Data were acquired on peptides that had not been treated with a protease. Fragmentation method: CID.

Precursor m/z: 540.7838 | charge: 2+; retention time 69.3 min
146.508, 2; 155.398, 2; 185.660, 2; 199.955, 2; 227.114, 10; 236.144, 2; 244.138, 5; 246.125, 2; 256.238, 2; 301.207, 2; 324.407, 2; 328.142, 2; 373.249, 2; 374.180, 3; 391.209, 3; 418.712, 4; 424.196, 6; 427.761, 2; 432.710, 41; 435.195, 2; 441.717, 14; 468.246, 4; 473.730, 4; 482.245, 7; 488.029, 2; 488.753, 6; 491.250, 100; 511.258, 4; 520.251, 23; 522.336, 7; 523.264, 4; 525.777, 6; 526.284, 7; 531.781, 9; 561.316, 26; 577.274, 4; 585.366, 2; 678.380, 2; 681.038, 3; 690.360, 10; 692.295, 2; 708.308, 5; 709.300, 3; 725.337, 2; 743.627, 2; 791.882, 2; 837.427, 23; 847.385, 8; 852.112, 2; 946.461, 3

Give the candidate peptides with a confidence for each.
1. SRFEGMRVV [99%]

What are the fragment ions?
561.316 = y5 | 690.360 = y6 | 837.427 = y7 | 244.138 = b2 | 391.209 = b3 | 520.251 = b4 | 577.274 = b5 | 708.308 = b6 | 432.710 = b7++ | 482.245 = b8++ | 488.753 = y8-NH3++ | 227.114 = b2-NH3 | 374.180 = b3-NH3 | 847.385 = b7-NH3 | 424.196 = b7-NH3++ | 946.461 = b8-NH3 | 473.730 = b8-NH3++ | 531.781 = precursor-H2O++

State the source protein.
Sodium channel protein type 10 subunit alpha (SCN10A, Q9Y5Y9), residues 1262 to 1270; it is shared, with other genes numbering 7.

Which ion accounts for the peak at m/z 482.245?
m/z 482.245 represents b8++, namely the first 8 residues (SRFEGMRV), charge 2+.

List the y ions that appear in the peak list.
y5, y6 and y7.

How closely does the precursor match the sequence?
theoretical_mz=540.7846; error=-1.4 ppm.